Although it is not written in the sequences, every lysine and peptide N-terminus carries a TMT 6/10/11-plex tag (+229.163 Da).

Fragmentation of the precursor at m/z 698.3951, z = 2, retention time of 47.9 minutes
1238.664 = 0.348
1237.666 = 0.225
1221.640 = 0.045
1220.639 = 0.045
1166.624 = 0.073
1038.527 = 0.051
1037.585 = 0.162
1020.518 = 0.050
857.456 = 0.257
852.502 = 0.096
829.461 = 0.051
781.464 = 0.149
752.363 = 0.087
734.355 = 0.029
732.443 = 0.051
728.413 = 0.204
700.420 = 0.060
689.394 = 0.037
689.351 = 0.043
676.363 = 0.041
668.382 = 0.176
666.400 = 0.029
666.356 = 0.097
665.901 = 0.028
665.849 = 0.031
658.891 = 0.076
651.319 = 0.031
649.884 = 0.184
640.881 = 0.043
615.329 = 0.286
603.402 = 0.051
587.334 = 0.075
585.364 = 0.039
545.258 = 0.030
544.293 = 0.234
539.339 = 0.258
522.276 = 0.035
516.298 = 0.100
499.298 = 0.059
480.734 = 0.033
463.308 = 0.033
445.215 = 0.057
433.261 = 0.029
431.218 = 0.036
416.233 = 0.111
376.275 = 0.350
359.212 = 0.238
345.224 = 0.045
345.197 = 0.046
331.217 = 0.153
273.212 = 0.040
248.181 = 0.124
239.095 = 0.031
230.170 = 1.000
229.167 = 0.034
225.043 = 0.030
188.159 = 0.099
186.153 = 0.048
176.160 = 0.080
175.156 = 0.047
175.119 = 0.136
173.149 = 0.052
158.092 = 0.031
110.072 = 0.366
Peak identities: y1+ (376.275), y2+ (539.339), y3+ (668.382), y4+ (781.464), y5+ (852.502), y7+ (1037.585), b1+ (359.212), b2+ (416.233), b3+ (544.293), b4+ (615.329), b5+ (728.413), b6+ (857.456), b7+ (1020.518), a1+ (331.217), a3+ (516.298), a4+ (587.334), a5+ (700.420), a6+ (829.461), precursor-H2O++ (689.394), cleaved tag (230.170)
Proposed peptides: {"EGQALEYK": "firm"}
Chemical formula: C57[13C]8H104N12[15N]2O19
Calculated monoisotopic mass: 1394.7811 Da
Mass error: -3.9 ppm
Bond coverage: 7 of 7
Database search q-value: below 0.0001
Source protein: Complement factor B (CFB, A0A3Q2IDD2)
Residues whose order the peaks leave open: none

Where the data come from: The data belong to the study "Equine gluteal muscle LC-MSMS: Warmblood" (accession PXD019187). Derived from Equus caballus. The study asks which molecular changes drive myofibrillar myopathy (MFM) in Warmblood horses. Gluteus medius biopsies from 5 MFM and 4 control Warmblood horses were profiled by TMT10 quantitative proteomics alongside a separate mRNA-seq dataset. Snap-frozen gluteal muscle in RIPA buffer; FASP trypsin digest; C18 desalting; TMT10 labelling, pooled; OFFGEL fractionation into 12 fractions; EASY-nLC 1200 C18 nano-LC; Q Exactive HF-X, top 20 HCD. Sample details: strain: Warmblood; material: gluteus medius muscle; mixed groups: myofibrillar myopathy and control horses in one TMT10 set; extract: RIPA buffer protein extract, tryptic peptides. Protease for the digest: trypsin.